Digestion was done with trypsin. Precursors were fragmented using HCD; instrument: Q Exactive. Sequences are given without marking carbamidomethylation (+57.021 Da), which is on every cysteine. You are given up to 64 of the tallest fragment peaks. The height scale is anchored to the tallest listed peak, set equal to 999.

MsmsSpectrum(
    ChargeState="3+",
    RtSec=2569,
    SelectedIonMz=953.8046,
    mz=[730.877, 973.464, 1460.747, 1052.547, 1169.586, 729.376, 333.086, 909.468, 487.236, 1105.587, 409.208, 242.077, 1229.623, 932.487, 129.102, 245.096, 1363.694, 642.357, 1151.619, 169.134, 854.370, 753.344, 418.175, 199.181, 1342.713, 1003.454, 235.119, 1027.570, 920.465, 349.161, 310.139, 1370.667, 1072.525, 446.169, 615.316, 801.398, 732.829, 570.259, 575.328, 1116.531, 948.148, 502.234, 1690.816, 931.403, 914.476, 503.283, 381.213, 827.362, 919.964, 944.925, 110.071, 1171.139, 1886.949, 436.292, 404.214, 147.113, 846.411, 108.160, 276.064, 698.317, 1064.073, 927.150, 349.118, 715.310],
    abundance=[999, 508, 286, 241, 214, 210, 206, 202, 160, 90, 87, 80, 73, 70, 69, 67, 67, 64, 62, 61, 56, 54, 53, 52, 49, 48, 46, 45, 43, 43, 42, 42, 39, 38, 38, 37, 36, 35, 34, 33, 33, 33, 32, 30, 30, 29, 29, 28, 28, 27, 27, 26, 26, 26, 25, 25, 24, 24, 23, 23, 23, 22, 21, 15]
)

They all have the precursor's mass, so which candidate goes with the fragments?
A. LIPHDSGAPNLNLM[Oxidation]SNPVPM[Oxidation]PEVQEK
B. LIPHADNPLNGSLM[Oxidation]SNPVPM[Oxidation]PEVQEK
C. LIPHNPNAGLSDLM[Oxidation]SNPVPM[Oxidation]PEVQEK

Candidate C. Matched fragment ions of the b and y series: 14 for A, 15 for B and 17 for C.

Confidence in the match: confident
Peak annotations:
  147.113 y1
  404.214 y3
  503.283 y4
  729.376 y6
  973.464 y8
  487.236 y8++
  1072.525 y9
  1169.586 y10
  1370.667 y12
  575.328 b5
  914.476 b9
  1027.570 b10
  1229.623 b12
  615.316 b12++
  1342.713 b13
  1690.816 b16
  1886.949 b18
  129.102 y1-H2O
  909.468 y8-CH4SO
  1105.587 y10-CH4SO
  199.181 a2
  349.118 internal M[Oxidation]SN
  349.161 internal PHN
  446.169 internal M[Oxidation]SNP
  570.259 internal PM[Oxidation]PEV
  698.317 internal PM[Oxidation]PEVQ
  110.071 H immonium